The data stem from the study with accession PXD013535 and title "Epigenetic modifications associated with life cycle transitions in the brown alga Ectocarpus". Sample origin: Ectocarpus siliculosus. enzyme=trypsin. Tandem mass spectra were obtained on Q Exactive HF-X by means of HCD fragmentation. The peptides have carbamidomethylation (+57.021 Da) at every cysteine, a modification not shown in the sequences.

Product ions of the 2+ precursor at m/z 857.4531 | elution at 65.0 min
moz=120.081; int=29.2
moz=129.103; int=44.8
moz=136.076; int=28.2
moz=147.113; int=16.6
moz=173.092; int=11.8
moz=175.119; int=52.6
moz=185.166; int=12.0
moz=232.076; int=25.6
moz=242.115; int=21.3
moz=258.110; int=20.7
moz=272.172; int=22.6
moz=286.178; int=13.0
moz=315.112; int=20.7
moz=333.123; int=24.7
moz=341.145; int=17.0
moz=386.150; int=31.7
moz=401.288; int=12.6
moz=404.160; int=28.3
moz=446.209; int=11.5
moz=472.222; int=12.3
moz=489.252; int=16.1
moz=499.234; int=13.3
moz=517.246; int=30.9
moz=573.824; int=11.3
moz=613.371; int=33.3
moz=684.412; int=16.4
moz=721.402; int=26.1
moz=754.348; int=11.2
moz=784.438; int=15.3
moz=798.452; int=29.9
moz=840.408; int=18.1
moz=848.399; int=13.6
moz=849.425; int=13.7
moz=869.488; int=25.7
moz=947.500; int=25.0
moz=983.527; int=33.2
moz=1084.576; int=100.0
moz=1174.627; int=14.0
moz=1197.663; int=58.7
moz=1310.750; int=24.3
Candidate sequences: {"ACTALITNANAPDLIR": "99%"}
PTMs: only the fixed ones
Theoretical neutral mass: 1712.8880 Da
Precursor mass error: +2.2 ppm
Matched intensity: 62%
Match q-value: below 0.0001
Source protein: Eukaryotic translation initiation factor 3 subunit M (Esi_0073_0140, D7G6E6)
Taxon: Ectocarpus siliculosus
Observed mass: 1712.892 Da
Fragment annotation: 175.119 [y1], 401.288 [y3], 613.371 [y5], 684.412 [y6], 798.452 [y7], 869.488 [y8], 983.527 [y9], 1084.576 [y10], 1197.663 [y11], 1310.750 [y12], 232.076 [b2], 333.123 [b3], 404.160 [b4], 517.246 [b5], 315.112 [b3-H2O], 386.150 [b4-H2O], 499.234 [b5-H2O], 489.252 [a5], 173.092 [int(TA)], 286.178 [int(TAL)], 446.209 [int(CTAL)]